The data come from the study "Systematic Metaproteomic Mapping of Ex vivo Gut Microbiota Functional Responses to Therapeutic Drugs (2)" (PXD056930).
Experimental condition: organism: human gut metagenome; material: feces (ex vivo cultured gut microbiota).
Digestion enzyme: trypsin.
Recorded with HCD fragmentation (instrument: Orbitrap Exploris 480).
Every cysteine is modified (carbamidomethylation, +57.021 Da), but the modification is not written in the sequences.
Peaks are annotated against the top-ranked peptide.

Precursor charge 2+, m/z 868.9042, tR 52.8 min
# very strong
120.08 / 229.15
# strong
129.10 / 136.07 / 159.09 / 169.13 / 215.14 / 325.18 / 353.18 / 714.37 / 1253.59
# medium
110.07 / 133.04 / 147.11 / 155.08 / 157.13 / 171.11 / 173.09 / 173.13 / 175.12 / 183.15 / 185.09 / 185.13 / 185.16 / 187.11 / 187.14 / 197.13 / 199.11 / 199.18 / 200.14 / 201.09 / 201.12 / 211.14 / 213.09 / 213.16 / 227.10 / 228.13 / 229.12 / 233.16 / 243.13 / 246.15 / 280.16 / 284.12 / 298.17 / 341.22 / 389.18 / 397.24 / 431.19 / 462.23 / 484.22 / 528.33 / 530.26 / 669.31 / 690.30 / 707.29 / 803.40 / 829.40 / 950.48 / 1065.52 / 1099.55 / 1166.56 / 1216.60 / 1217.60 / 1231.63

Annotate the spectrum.
120.08  imm. F
175.12  y(1)
246.15  y(2)
325.18  a(4)
353.18  b(4)
462.23  y(4)
484.22  b(5)
950.48  y(8)
1065.52  y(9)
1166.56  y(10)
1253.59  y(11)

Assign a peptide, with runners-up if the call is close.
#1 [Gln->pyro-Glu]-QGALMSTDFELVSEAR, probability 90%